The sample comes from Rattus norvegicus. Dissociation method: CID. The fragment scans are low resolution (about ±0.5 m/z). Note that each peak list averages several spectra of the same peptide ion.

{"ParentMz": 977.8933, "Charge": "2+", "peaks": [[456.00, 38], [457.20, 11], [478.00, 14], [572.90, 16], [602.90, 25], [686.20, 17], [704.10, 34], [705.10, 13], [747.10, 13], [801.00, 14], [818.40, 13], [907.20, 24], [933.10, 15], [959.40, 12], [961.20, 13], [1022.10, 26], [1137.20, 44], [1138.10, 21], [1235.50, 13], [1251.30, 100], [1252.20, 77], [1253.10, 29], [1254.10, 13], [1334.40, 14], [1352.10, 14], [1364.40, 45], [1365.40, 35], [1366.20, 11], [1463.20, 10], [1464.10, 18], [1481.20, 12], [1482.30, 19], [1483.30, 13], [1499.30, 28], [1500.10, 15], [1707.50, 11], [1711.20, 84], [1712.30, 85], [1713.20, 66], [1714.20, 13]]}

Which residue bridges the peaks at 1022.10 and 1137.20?
Peak-to-peak difference 115.10; matches aspartate (D), residue mass 115.03.

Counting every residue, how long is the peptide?
It contains 17 residues.

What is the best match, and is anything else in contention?
SC[+57.0215]DDLLNDDC[+57.0215]GSFPDPK
P(correct): 0.99

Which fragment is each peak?
y4 (456.00); b4 (478.00); b5-H2O (572.90); b6-H2O (686.20); b6 (704.10); b6 13C (705.10); y7 (747.10); b7-NH3 (801.00); y8 (907.20); b8 (933.10); y9 (1022.10); y10 (1137.20); y10 13C (1138.10); y11 (1251.30); y11 13C (1252.20); b12 (1352.10); y12 (1364.40); y12 13C (1365.40); b13-NH3 (1482.30); b13-NH3 13C (1483.30); b13 (1499.30); y15 (1707.50); b15 (1711.20); b15 13C (1712.30)

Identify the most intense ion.
m/z 1251.30: y11, the last 11 residues (NDDCGSFPDPK), charge 1+.

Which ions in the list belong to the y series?
y4, y7, y8, y9, y10, y11, y12 and y15.

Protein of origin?
Sorbin and SH3 domain-containing protein 2 (Sorbs2, O35413), residues 478 to 494.

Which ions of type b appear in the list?
b4, b6, b8, b12, b13 and b15.